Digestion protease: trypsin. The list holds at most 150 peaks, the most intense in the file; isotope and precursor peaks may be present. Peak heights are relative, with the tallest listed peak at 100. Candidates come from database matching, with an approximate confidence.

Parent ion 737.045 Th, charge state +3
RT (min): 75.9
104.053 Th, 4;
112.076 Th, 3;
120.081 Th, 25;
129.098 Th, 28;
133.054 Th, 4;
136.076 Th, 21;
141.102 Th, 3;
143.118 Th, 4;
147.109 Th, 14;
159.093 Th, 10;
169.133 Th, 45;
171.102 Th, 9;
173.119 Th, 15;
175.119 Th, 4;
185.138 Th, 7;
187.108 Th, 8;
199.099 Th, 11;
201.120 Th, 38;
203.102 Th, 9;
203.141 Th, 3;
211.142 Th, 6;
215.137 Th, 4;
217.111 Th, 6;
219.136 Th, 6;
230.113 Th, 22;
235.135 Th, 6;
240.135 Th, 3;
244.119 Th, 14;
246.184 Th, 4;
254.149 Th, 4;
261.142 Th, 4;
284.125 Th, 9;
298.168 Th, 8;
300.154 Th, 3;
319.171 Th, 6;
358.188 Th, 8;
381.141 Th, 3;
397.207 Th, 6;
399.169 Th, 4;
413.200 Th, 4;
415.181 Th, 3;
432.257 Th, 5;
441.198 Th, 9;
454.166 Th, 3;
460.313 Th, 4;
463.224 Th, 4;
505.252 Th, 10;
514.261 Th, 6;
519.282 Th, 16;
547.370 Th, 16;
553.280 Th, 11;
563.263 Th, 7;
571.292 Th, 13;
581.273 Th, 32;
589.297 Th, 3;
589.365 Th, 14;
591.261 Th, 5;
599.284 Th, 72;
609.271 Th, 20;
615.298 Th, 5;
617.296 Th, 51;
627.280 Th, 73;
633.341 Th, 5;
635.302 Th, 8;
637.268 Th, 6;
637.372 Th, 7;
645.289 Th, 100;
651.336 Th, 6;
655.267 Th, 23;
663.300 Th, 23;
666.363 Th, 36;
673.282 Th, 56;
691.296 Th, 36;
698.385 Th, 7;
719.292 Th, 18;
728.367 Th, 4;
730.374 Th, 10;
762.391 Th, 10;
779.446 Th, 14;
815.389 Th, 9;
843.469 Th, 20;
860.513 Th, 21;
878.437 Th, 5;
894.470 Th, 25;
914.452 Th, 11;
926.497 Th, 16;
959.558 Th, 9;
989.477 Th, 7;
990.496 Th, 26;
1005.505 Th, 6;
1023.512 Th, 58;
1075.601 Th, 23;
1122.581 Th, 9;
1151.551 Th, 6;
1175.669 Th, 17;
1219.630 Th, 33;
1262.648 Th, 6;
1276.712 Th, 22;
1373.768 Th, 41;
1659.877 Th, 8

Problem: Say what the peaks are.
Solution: 175.119 [y1 +R], 319.171 [y3 +SG], 432.257 [y4 +I], 519.282 [y5 +S], 666.363 [y6 +F], 779.446 [y7 +I], 894.470 [y8 +D], 1023.512 [y9 +E], 1122.581 [y10 +V], 1219.630 [y11 +P], 926.497 [y16++], 730.374 [b6], 843.469 [b7 +L], 990.496 [b8 +M[+15.9949]], 1005.505 [y9-H2O], 553.280 [y10-NH3++], 1659.877 [y15-CH4SO], 201.120 [a2], 441.198 [internal-PVED], 505.252 [internal-PFLM[+15.9949]], 104.053 [immonium M], 120.081 [immonium F]

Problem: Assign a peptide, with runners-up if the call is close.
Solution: DLEKPFLM[+15.9949]PVEDIFSISGR
How sure: 0.99

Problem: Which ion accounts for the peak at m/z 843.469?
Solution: The peak at m/z 843.469 belongs to b7, i.e. the first 7 residues (DLEKPFL), charge 1+.

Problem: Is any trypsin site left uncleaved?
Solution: None present.